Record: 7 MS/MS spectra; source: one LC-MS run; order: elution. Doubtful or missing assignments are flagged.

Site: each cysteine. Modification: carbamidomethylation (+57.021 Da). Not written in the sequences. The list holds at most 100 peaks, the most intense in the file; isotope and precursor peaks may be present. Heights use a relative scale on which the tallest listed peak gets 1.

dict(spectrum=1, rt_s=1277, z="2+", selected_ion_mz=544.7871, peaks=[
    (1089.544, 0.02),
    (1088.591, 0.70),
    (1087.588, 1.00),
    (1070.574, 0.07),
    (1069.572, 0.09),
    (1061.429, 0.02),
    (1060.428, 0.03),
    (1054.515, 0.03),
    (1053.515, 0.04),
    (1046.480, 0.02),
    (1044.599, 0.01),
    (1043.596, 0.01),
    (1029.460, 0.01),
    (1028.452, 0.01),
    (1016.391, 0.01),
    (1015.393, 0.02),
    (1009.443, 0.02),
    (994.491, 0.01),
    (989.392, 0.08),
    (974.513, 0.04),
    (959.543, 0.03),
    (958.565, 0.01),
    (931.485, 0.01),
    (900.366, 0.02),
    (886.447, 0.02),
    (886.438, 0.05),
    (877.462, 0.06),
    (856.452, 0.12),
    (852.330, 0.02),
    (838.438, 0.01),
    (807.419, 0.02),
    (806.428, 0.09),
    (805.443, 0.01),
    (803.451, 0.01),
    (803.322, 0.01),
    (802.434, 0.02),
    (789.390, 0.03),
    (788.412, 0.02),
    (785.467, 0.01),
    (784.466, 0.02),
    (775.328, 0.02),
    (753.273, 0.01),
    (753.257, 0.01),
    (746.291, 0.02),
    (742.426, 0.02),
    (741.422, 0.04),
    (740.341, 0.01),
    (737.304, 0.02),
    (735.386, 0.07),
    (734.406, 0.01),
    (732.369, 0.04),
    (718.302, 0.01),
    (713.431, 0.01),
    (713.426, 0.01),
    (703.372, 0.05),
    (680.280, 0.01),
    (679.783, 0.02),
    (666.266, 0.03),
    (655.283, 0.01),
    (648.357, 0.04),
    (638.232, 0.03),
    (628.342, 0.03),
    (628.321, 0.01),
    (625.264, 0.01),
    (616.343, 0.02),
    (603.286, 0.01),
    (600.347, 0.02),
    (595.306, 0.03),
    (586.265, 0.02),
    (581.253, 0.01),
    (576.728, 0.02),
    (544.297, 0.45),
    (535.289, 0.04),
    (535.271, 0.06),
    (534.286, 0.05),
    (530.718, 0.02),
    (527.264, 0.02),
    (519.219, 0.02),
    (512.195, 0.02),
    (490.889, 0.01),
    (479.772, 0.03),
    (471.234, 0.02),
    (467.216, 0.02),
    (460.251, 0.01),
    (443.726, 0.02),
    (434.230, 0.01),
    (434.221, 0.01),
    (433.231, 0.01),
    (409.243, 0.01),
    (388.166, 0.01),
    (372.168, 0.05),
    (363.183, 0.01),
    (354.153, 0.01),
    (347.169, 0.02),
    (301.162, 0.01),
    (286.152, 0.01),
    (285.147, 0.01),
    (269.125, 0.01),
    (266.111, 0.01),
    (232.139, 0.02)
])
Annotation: 363.183: y3 +SQ(deam)K; 434.221: y4 +A; 535.271: y5 +T; 648.357: y6 +I; 735.386: y7 +S; 806.428: y8 +A; 877.462: y9 +A; 974.513: y10 +P; 788.412: y8-H2O; 789.390: y8-NH3; 266.111: b3-NH3
Potential peptides:
1. NPAASITASQ(deam)K	favoured, 75%
2. anything else	outside chance, 25%

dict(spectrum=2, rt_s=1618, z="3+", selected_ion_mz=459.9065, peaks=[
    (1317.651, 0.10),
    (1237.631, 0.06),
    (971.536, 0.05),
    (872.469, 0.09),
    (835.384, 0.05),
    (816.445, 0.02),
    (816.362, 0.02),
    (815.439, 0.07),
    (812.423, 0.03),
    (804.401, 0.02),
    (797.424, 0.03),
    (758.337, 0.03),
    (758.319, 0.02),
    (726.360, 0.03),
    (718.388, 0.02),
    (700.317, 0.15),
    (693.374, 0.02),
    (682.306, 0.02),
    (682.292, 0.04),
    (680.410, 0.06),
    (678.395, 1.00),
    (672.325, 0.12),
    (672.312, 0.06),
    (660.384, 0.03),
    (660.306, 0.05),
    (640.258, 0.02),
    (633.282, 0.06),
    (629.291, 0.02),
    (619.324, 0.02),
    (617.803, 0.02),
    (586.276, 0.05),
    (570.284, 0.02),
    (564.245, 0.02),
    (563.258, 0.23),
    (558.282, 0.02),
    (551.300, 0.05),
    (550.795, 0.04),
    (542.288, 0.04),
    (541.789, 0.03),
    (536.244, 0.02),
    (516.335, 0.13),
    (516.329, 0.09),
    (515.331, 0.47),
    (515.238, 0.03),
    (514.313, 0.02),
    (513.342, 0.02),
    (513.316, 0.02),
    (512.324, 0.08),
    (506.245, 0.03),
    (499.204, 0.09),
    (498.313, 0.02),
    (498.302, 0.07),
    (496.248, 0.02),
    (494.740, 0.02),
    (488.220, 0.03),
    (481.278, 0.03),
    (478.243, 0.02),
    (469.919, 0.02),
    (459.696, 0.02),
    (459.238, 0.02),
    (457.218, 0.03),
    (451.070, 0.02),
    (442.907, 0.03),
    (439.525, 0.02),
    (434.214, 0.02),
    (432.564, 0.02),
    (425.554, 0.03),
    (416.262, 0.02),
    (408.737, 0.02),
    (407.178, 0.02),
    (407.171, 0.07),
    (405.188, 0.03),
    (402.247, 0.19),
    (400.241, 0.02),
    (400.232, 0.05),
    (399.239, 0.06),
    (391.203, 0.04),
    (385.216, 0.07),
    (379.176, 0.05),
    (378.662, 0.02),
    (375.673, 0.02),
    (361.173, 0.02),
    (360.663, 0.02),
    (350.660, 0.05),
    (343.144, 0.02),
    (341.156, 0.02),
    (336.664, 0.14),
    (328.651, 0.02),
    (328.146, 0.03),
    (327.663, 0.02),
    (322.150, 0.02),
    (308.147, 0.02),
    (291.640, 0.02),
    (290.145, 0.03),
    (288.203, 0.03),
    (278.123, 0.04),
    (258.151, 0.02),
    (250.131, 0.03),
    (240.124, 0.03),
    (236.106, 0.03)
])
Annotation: nothing assigned
Potential peptides: none found

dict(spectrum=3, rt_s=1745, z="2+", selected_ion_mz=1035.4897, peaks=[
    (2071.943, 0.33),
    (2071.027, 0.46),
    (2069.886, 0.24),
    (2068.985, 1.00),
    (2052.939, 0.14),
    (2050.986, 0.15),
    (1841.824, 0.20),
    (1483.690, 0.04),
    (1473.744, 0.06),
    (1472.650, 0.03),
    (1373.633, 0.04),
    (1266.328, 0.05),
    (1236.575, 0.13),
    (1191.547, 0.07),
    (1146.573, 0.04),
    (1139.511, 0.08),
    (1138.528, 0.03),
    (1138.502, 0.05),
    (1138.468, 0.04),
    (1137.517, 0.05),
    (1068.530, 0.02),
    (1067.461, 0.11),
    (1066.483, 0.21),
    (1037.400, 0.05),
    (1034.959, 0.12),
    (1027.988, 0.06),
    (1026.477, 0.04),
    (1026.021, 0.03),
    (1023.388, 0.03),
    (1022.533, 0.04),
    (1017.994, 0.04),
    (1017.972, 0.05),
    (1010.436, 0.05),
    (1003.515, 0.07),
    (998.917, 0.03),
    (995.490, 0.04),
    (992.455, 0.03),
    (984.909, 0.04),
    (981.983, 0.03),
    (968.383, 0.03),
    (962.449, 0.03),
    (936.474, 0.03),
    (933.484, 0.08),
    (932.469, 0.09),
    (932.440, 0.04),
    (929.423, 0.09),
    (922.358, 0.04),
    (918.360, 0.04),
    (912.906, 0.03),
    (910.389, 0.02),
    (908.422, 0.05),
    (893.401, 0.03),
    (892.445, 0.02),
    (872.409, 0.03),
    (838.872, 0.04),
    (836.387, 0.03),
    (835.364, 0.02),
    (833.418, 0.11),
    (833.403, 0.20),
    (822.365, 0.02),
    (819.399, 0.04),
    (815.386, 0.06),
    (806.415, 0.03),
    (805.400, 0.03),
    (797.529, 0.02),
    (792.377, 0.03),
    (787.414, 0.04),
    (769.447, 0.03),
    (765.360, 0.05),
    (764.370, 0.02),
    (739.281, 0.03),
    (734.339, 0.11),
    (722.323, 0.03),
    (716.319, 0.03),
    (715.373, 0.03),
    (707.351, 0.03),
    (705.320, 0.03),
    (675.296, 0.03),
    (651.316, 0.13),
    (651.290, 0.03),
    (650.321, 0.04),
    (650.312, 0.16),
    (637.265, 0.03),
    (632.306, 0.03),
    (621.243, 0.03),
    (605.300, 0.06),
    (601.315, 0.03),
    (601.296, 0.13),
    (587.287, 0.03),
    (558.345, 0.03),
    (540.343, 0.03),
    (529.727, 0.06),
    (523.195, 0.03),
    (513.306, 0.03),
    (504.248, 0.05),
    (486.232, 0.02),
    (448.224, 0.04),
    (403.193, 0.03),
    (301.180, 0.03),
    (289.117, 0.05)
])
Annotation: 650.312: y5; 764.370: y6 +N; 908.422: y8 +SG; 1066.483: y10 +GT; 1137.517: y11 +A; 1236.575: y12 +V; 504.248: b5; 605.300: b6 +T; 734.339: b7 +E; 833.403: b8 +V; 932.469: b9 +V; 1003.515: b10 +A; 632.306: y5-H2O; 486.232: b5-H2O; 587.287: b6-H2O; 716.319: b7-H2O; 815.386: b8-H2O; 1026.477: parent-NH3++; 2068.985: parent; 651.316: y5 isotope; 1138.528: y11 isotope
Potential peptides:
1. VIM(ox)SGTEVVAGTSGNPNYEK selected as M+1	uncertain, 50%
2. VIM(ox)SGTEVVAGTSGN(deam)PNYEK	outside chance, 30%
3. anything else	outside chance, 20%

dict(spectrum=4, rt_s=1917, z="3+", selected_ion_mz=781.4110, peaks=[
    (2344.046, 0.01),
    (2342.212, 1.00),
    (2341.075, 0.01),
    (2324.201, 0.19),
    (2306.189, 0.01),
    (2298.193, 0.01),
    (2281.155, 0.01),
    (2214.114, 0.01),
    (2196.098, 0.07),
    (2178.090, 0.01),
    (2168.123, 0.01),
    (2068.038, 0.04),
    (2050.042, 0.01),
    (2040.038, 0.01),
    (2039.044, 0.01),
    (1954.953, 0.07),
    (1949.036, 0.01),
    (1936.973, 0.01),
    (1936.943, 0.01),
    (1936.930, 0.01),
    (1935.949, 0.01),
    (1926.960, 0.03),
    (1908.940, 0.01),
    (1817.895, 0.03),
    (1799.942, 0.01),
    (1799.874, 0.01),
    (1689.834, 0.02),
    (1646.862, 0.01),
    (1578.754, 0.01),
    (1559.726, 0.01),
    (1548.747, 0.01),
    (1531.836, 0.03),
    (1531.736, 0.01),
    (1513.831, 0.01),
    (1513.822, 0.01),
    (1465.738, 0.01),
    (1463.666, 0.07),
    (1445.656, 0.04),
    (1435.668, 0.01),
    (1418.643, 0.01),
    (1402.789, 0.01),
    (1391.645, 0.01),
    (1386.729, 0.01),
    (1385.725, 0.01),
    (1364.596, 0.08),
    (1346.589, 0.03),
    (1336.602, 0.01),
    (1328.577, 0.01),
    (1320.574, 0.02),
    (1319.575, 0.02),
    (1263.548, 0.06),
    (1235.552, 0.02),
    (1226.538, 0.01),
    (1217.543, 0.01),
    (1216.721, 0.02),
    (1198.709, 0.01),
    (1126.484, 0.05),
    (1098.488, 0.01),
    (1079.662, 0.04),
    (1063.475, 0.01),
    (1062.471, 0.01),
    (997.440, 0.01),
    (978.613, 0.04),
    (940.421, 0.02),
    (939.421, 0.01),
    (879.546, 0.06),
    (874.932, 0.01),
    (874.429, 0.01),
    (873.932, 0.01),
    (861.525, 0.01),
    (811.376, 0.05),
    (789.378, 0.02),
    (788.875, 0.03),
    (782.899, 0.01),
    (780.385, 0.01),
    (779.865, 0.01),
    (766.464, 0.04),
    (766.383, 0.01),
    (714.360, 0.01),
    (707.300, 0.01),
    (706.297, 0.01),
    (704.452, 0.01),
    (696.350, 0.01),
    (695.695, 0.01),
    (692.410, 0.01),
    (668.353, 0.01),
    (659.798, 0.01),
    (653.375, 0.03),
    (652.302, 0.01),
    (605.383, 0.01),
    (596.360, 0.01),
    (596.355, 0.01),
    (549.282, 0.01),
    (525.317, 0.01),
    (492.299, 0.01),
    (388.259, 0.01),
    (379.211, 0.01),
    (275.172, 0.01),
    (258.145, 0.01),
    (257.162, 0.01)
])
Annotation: 275.172: y2 +QK; 525.317: y4 +HI; 1817.895: b15; 1954.953: b16 +H; 2068.038: b17 +I; 2196.098: b18 +Q; 257.162: y2-H2O; 258.145: y2-NH3; 1799.874: b15-H2O; 2050.042: b17-H2O; 2178.090: b18-H2O; 1926.960: a16; 2040.038: a17; 2342.212: parent
Potential peptides:
1. QTVDHITLDFDQ(deam)FKKHIQK	outside chance, 15%
2. QTVDHITLDFDQFKKHIQK selected as M+1	outside chance, 10%
3. Q(deam)TVDHITLDFDQFKKHIQK	outside chance, 10%
4. LNQTIYKSNYTFSKEIHQK	outside chance, 5%
5. anything else	uncertain, 60%

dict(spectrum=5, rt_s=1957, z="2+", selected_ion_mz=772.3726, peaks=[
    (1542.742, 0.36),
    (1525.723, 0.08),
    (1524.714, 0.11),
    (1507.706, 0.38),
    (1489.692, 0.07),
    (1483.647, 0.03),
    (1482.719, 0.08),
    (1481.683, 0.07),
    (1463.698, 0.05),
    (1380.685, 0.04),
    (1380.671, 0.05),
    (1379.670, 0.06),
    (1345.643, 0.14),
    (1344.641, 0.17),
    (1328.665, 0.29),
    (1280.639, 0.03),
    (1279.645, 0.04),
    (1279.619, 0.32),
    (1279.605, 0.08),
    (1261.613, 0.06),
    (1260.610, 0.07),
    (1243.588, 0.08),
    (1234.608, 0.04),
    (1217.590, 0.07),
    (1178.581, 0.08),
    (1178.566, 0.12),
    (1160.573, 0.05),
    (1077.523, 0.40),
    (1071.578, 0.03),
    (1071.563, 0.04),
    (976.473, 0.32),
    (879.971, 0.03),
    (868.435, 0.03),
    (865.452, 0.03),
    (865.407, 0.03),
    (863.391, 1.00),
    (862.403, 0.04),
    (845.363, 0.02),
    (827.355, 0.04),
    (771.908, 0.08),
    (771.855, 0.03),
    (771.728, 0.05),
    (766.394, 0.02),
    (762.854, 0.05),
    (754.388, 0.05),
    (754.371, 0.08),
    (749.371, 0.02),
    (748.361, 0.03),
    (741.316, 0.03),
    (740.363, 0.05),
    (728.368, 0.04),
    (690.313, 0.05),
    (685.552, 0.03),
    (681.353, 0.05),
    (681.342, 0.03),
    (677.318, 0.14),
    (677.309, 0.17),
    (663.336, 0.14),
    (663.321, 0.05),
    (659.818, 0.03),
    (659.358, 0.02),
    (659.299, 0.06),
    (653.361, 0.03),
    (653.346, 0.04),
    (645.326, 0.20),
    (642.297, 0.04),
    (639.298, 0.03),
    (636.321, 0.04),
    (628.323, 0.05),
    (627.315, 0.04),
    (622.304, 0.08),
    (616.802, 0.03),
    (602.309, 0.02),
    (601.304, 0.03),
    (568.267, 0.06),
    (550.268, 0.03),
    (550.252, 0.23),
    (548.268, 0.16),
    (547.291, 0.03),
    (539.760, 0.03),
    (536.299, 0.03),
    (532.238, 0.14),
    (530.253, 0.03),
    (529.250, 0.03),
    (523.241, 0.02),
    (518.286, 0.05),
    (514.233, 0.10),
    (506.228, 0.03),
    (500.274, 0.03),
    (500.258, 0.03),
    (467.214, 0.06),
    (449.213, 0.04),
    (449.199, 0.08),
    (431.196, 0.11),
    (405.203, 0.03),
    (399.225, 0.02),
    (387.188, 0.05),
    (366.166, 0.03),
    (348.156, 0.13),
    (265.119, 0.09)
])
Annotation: 548.268: y5; 677.309: y6 +E; 863.391: y7 +W; 976.473: y8 +I; 1077.523: y9 +T; 1178.566: y10 +T; 1279.619: y11 +T; 265.119: b2 +YT; 366.166: b3 +T; 467.214: b4 +T; 568.267: b5 +T; 681.342: b6 +I; 659.299: y6-H2O; 348.156: b3-H2O; 449.199: b4-H2O; 550.252: b5-H2O; 663.336: b6-H2O
Potential peptides:
1. YTTTTIWENN(deam)ATK	uncertain, 50%
2. YTTTTIWEN(deam)NATK	uncertain, 45%

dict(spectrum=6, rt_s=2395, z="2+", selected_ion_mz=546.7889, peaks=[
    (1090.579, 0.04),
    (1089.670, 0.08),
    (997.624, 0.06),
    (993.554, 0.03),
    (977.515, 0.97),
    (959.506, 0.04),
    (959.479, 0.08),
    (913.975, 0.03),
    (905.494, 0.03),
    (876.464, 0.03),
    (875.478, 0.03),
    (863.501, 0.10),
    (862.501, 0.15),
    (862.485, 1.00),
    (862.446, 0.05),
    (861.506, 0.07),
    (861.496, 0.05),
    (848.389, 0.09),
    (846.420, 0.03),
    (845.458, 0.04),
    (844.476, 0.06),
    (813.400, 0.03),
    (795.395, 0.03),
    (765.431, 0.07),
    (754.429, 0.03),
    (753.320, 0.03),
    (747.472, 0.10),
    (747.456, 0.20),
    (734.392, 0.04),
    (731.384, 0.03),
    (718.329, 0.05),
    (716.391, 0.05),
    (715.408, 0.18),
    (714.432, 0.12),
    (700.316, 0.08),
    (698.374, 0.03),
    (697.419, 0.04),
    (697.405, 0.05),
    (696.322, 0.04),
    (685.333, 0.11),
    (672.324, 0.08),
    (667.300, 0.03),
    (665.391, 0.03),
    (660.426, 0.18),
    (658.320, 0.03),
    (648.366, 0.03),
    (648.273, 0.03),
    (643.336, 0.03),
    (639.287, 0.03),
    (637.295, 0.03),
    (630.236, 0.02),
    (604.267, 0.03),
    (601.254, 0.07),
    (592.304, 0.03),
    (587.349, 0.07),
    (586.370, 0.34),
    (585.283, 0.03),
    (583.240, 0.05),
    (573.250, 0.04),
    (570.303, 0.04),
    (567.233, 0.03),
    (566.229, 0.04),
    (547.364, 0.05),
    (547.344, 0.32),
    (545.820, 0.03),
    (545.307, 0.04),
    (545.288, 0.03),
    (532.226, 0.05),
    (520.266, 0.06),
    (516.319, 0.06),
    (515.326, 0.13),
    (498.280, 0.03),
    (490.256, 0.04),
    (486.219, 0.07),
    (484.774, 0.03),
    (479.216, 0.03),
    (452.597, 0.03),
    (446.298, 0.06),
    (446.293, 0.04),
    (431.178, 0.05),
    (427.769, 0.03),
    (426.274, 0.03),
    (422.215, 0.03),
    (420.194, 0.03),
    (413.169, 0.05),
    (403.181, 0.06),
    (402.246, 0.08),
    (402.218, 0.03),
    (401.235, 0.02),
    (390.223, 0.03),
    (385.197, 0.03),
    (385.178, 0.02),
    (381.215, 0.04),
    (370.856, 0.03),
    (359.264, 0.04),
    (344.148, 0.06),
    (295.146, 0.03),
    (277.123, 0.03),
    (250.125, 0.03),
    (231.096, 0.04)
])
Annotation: 402.246: y3 +LNR; 515.326: y4 +L; 586.370: y5 +A; 715.408: y6 +Q(deam); 862.485: y7 +F; 231.096: b2 +TE; 698.374: y6-NH3; 845.458: y7-NH3
Potential peptides:
1. TEFQ(deam)ALLNR	secure, 98%
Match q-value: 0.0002

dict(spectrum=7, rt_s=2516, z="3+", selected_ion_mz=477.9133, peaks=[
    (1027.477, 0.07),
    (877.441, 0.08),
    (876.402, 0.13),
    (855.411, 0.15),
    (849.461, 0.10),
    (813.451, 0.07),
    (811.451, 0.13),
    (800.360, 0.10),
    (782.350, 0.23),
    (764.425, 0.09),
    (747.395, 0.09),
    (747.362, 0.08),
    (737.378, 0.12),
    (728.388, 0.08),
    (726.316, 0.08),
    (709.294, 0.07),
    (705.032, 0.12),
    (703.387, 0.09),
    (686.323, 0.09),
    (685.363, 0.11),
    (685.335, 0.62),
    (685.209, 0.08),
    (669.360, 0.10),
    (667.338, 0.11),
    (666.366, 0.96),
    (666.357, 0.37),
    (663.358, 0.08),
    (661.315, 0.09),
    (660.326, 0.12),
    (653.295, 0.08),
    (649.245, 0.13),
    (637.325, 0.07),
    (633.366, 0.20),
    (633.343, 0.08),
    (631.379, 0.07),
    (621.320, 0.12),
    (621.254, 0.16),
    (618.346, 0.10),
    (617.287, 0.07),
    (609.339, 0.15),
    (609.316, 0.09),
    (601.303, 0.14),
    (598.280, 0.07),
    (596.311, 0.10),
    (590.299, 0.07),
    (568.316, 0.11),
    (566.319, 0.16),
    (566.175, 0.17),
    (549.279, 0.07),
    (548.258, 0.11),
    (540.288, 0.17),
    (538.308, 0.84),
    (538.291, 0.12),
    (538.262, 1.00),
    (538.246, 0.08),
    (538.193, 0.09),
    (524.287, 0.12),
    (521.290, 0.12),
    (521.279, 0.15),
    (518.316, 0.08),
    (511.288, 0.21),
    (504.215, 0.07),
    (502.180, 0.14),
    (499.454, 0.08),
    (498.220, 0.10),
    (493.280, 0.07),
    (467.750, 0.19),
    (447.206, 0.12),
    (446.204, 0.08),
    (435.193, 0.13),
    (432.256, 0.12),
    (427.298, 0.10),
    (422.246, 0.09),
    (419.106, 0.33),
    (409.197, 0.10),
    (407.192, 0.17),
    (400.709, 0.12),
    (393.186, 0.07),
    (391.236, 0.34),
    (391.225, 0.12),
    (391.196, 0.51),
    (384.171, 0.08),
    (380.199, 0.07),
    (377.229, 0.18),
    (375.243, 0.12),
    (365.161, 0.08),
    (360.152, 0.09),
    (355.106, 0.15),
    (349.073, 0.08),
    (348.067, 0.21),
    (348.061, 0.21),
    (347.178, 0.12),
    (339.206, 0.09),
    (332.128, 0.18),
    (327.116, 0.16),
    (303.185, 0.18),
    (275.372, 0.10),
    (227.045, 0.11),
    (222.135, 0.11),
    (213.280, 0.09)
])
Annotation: 391.196: y3 +ESR; 538.262: y4 +F; 685.335: y5 +F; 1027.477: y8 +N(deam)IN; 633.366: b5; 747.395: b6 +N; 521.279: b8++ +FF; 782.350: y6-NH3; 877.441: b7-NH3
Potential peptides:
1. IKYN(deam)INFFESR	favoured, 80%
2. IKYNIN(deam)FFESR	outside chance, 10%

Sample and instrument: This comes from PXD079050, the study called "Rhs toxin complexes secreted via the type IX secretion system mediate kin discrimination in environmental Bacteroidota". Species sampled: Chryseobacterium nematophagum. Experimental condition: material: culture supernatant (secreted proteins); genotype: wild type; time: overnight culture; extract: TCA precipitation. Digestion: trypsin. The instrument was timsTOF HT.